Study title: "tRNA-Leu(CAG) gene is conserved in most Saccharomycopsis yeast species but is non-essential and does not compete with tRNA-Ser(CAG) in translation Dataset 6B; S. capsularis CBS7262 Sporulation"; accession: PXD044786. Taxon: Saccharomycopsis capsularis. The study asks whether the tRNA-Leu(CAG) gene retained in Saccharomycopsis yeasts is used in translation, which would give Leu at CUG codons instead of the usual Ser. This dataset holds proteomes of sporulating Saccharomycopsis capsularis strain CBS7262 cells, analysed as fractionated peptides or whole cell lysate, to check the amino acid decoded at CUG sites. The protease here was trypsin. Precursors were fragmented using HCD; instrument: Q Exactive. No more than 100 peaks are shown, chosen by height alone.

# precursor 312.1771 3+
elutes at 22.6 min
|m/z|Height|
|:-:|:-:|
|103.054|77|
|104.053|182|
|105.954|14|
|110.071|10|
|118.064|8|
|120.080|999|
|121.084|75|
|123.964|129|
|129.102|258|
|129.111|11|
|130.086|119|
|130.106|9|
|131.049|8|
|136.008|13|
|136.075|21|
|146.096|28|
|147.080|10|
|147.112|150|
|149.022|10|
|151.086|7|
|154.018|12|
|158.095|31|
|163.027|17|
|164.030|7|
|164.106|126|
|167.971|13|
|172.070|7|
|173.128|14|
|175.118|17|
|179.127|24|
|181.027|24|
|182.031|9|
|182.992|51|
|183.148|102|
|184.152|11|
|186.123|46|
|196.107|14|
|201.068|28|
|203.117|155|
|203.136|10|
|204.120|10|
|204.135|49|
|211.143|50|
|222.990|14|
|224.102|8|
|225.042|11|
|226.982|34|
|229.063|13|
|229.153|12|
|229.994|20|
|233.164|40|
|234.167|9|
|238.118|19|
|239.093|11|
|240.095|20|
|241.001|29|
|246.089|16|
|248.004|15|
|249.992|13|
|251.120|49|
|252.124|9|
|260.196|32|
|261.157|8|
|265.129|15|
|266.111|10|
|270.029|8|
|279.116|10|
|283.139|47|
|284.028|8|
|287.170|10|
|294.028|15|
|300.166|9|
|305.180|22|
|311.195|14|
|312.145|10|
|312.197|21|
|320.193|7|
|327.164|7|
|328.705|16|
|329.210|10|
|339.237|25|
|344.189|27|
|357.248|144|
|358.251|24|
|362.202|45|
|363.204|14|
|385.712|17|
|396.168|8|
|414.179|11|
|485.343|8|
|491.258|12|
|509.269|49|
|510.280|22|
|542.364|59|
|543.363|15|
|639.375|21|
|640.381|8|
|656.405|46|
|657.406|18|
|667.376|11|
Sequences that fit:
1) FMNGKPIK (firm)
Modifications: none; Formula: C43H71N11O10S; Cleavages seen: 6 of 7; Order not fixed by the main ion series: F1-M2
Identified fragments:
147.112  y1 +K
260.196  y2 +I
357.248  y3 +P
179.127  y3^2
485.343  y4 +K
542.364  y5 +G
656.405  y6 +N
328.705  y6^2
279.116  b2 +FM
129.102  y1-H2O
130.086  y1-NH3
339.237  y3-H2O
639.375  y6-NH3
320.193  y6-NH3^2
385.712  y7-NH3^2
251.120  a2
172.070  int(NG)
183.148  int(PI-CO)
186.123  int(GK)
211.143  int(PI)
246.089  int(MN)
300.166  int(NGK)
104.053  M immonium
120.080  F immonium
121.084  F immonium iso1
130.106  y1-H2O iso1
184.152  int(PI-CO) iso1
252.124  a2 iso1
329.210  y6^2 iso1
358.251  y3 iso1
543.363  y5 iso1
640.381  y6-NH3 iso1
657.406  y6 iso1